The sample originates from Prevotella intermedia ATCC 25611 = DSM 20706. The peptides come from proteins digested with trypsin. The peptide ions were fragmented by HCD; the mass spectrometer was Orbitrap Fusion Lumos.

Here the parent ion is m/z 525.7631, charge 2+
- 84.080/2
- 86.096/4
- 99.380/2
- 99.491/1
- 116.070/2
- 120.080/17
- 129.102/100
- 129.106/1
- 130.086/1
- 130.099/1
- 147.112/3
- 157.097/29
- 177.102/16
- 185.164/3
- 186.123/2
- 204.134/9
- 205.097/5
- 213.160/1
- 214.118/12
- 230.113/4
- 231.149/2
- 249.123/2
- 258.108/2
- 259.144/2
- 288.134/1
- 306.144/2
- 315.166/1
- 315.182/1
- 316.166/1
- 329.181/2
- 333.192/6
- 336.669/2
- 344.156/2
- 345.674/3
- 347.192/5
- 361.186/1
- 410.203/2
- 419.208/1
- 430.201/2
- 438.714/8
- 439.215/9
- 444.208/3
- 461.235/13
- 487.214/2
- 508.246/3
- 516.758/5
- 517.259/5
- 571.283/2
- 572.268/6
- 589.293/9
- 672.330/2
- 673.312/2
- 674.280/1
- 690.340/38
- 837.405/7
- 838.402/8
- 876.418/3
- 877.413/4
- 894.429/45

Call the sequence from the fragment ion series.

The precursor has m/z 525.7631 and charge 2+, which gives a neutral mass of 1049.512 Da.

y fragments, read from the C-terminus, starting with one water and one proton (19.018):
y1 147.112: +128.094 = K
y2 204.134: +57.022 = G
y3 347.192: +143.058 = E(+14.02)
y4 461.235: +114.043 = N
y5 589.293: +128.058 = Q
y6 690.340: +101.047 = T
y7 837.405: +147.065 = F
y8 894.429: +57.024 = G
Remainder from the last y ion to MH+: 156.09 = tentatively R, or G + V, order unknown

b ions, from the N-terminus, starting at a proton (1.007):
b 157.097: +156.090 = tentatively R, or G + V, order unknown
b 214.118: +57.021 = G
b 361.186: +147.068 = F

Partial sequence: <156.090>GFTQNE(me)GK.

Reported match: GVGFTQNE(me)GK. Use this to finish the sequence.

Gap 156.090 -> GV (156.090)
Whole peptide: calculated 1049.514 Da, measured 1049.512.

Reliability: highly likely, 90%
Interpreted peaks:
129.102,a2
894.429,y8
690.340,y6
157.097,b2
120.080,immonium F
177.102,internal GF-CO
461.235,y4
214.118,b3
439.215,y8-H2O^2 iso1
204.134,y2
589.293,y5
438.714,y8-H2O^2
837.405,y7
333.192,a4
572.268,y5-NH3
347.192,y3
517.259,prec-H2O^2 iso1
205.097,internal GF
516.758,prec-H2O^2
230.113,internal TQ
876.418,y8-H2O
345.674,y6^2
444.208,y4-NH3
147.112,y1
344.156,internal TQN
336.669,y6-H2O^2
571.283,y5-H2O
329.181,y3-H2O
487.214,internal TQNE(me)
249.123,internal FT
306.144,internal GFT
410.203,y7-H2O^2
672.330,y6-H2O
673.312,y6-NH3
186.123,a3
258.108,internal NE(me)
84.080,immonium K-NH3
288.134,internal GFT-H2O
130.086,y1-NH3
419.208,y7^2
361.186,b4